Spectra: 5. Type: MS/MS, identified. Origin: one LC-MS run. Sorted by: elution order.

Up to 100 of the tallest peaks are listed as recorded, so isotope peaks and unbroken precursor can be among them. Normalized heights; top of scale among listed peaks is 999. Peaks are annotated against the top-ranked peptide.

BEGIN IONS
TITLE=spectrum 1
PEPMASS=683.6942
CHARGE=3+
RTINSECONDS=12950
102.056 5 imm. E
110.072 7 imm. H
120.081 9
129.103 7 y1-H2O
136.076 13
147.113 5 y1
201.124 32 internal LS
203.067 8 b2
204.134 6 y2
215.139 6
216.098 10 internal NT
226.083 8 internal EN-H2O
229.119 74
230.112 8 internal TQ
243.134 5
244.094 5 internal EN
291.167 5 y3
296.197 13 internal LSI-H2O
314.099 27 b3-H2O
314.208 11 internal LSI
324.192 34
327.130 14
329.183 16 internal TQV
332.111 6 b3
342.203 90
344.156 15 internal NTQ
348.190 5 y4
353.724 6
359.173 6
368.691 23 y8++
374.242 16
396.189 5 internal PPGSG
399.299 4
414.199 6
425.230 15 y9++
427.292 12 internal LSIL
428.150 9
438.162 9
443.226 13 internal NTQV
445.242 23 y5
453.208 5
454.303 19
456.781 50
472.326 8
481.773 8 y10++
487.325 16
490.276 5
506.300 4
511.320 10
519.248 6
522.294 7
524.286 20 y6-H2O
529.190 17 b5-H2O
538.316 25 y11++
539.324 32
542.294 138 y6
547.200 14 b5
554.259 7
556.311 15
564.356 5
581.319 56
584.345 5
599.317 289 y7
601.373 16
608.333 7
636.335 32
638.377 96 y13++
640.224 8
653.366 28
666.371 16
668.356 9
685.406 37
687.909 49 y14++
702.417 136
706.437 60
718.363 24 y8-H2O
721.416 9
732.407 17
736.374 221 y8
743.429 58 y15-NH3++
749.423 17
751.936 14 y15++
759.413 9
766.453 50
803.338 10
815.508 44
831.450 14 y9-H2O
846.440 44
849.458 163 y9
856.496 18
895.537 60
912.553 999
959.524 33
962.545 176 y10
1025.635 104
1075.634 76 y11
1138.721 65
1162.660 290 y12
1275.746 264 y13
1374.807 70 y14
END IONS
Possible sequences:
#1 DSENTQVLSILLHGPPGSGK	99%
Chemical formula: C88H145N25O31 | Backbone bonds with an ion: 17 of 19 | Source protein: Vesicle-fusing ATPase (BN1205_009910, B9PVD8) | Residues whose order the peaks leave open: D1-S2, N4-T5
Likely also present: EVLLPITNLNLK [z=2] - 229.119 b2; 342.203 b3; 374.242 y3; 487.325 y4; 702.417 y6; 912.553 y8; 1025.635 y9; 1138.721 y10

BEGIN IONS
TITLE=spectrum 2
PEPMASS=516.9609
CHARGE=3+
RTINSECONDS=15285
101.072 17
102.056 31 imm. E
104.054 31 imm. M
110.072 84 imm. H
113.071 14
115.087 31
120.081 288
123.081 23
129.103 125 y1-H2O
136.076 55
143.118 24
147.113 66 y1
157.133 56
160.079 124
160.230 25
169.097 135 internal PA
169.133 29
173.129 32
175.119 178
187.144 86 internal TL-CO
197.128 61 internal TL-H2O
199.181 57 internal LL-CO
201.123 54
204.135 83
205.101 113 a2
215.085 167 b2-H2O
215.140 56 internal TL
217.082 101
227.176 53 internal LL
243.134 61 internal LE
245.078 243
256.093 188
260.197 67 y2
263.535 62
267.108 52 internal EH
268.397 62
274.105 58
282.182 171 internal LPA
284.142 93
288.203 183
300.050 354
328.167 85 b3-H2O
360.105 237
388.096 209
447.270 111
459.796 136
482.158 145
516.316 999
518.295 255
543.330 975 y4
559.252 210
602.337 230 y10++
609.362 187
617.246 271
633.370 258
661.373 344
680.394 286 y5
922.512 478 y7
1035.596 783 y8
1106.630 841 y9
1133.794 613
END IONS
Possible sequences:
#1 MTLPALLEHPWIK	99%
Chemical formula: C74H117N17O17S | Backbone bonds with an ion: 8 of 12 | Source protein: Protein kinase, PfPK7 homolog (BN1205_088420, A0A125YL15) | Residues whose order the peaks leave open: M1-L3, L7-E8, P10-W11

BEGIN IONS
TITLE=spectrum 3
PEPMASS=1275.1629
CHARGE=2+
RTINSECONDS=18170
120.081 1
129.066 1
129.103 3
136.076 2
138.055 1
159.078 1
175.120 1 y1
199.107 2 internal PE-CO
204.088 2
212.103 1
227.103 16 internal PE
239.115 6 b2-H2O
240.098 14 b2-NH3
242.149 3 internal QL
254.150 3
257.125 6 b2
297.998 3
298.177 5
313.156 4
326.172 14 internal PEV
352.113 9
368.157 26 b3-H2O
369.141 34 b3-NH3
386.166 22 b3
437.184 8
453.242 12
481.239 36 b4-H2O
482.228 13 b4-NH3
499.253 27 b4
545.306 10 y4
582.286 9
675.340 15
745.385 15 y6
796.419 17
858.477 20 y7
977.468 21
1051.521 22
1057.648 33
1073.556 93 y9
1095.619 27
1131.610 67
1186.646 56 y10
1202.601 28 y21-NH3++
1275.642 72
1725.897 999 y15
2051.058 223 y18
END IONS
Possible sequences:
#1 QQELPEVPEAELLSQLAEEQLR	90%
Chemical formula: C110H181N29O40 | Backbone bonds with an ion: 10 of 21 | Source protein: Rhoptry kinase family protein ROP11 (Incomplete catalytic triad) (BN1205_068600, B9Q8A9) | Residues whose order the peaks leave open: P5-V7, P8-L12, S14-Q15, A17-E18, E19-L21

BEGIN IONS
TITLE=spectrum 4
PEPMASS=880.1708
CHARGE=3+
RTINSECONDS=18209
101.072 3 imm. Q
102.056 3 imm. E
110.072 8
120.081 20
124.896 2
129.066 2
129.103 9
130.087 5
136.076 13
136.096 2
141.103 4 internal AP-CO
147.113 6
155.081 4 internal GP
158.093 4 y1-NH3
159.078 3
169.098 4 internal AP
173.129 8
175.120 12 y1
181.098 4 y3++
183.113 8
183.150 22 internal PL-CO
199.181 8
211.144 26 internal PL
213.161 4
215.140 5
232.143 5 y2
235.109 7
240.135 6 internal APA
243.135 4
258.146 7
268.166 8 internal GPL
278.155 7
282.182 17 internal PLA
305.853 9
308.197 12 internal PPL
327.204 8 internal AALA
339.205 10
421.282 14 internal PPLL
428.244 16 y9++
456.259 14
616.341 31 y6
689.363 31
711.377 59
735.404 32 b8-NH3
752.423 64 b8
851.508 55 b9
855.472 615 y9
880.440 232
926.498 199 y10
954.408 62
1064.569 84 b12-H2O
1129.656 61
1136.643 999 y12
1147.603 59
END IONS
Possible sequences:
#1 SGPLLQGVVGSSPPLLPLAPAALAAEGR	90%
Chemical formula: C119H200N32O35 | Backbone bonds with an ion: 9 of 27 | Source protein: RNA pseudouridine synthase domain containing protein (BN1205_108140, B9QMH6) | Residues whose order the peaks leave open: S1-V8, G10-L16, P17-L18, P20-A22, L23-A25

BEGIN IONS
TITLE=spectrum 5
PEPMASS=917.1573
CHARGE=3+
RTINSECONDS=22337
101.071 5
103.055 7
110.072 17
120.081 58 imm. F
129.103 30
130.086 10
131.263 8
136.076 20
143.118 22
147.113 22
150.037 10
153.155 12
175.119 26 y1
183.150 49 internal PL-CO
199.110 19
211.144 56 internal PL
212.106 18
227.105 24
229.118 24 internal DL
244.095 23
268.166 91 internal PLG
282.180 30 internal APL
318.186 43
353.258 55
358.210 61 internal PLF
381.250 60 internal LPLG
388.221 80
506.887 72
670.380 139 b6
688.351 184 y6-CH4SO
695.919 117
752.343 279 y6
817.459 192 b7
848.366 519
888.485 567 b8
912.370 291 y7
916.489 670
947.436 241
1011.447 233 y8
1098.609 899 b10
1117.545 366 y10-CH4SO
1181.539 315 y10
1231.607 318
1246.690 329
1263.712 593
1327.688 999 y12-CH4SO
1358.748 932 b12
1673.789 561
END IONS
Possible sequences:
#1 KEDLALFAPLFLPLGIVC(cam)PM(ox)M(ox)VSR	90%
Chemical formula: C126H205N29O33S3 | Backbone bonds with an ion: 10 of 23 | Source protein: Acetyl-CoA transporter, putative (BN1205_038360, B9Q0M0) | Residues whose order the peaks leave open: K1-L6, P9-L10, F11-L12, P13-L14, G15-I16, P19-S23

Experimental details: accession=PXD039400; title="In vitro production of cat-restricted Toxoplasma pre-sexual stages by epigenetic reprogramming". Organisms in this study: Homo sapiens and Toxoplasma gondii RH. Sample details: strain: RH AP2XII-1 mAID / AP2XI-2 mAID; material: infected human foreskin fibroblast cells; genotype: AP2XII-1 and AP2XI-2 conditional double knockdown (auxin-inducible degron); treatment: indole-3-acetic acid (AP2 depletion); time: 48 h; medium: DMEM with 10% fetal bovine serum. Digested with trypsin. MS instrument: Q Exactive HF.